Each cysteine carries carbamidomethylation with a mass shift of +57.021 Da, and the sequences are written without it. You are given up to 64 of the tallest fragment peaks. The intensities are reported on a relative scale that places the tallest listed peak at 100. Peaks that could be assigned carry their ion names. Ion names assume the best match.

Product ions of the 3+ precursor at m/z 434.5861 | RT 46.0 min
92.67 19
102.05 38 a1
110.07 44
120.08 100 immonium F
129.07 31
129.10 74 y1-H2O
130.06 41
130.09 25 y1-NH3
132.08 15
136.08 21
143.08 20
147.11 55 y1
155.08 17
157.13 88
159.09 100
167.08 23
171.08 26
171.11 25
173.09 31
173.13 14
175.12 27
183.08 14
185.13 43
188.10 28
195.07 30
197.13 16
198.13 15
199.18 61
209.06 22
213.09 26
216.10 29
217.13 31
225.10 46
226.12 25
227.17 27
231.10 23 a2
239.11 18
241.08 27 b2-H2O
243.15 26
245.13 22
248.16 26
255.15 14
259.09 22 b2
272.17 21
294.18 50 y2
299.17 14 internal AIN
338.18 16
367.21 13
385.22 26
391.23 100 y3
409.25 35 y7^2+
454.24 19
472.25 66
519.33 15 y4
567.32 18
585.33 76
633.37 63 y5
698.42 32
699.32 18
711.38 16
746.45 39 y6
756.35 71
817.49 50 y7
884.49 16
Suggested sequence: EEILAINKPFK
Confidence: 0.99
Modifications: none
Chemical formula: C61H100N14O17
Theoretical neutral mass: 1300.7391 Da
Intensity explained: 33%
Source protein: Cocaine esterase (CES2, O00748)
Residues: 298-308
Species: Homo sapiens
Neutral mass: 1300.736 Da
Probably co-isolated: NTAEWLLSHTK [z=3] - b2 216.10, y2 248.16, y3 385.22, y4 472.25, y5 585.33, y6 698.42, y7 884.49

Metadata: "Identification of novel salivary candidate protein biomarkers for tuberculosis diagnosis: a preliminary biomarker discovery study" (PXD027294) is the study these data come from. The specimen is from Homo sapiens. Experimental condition: material: saliva. Peptides were generated by digestion with trypsin. Fragmentation was carried out by HCD, with Q Exactive as the instrument.